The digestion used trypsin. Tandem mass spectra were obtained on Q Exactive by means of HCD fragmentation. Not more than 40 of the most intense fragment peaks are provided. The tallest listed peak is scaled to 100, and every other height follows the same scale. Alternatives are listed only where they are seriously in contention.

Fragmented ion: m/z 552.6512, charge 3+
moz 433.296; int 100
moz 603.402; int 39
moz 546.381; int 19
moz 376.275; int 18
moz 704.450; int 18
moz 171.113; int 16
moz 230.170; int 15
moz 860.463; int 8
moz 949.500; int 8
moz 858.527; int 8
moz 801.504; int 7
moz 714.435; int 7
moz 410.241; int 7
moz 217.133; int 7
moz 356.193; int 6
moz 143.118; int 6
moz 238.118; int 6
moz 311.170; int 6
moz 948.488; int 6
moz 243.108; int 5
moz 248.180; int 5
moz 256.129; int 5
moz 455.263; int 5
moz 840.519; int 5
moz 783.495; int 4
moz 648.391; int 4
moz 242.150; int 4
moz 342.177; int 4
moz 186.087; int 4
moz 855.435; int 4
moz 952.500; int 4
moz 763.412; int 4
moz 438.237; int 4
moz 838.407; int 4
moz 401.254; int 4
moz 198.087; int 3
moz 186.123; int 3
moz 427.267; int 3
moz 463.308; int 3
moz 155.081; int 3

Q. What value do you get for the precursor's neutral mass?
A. Taking the proton mass 1.00728 off the m/z and then multiplying by 3 gives 1654.932 Da.

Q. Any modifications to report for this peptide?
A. Yep: a TMT 6/10/11-plex tag on K16.

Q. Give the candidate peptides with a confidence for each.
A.
  LGANVGSAQGPTGLGK(+229.16): strong

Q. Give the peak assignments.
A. 143.12 a2, 155.08 internal GP, 171.11 b2, 186.09 internal AN, 230.17 tag ion, 238.12 internal GPT-H2O, 242.15 b3, 243.11 internal GAN, 256.13 internal GPT, 342.18 internal GANV, 356.19 b4, 376.28 y1, 401.25 y6 2+, 427.27 a5, 433.30 y2, 438.24 b5-NH3, 455.26 b5, 546.38 y3, 603.40 y4, 704.45 y5, 763.41 y15-NH3 2+, 783.50 y6-H2O, 801.50 y6, 838.41 b10-NH3, 840.52 y7-H2O, 855.44 b10, 858.53 y7

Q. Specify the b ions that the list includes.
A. b2, b3, b4, b5 and b10.

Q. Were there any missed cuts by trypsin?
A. None present.

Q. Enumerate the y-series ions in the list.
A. y1, y2, y3, y4, y5, y6 and y7.

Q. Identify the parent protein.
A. Photosystem II CP43 reaction center protein (psbC, P56778), residues 324 to 339.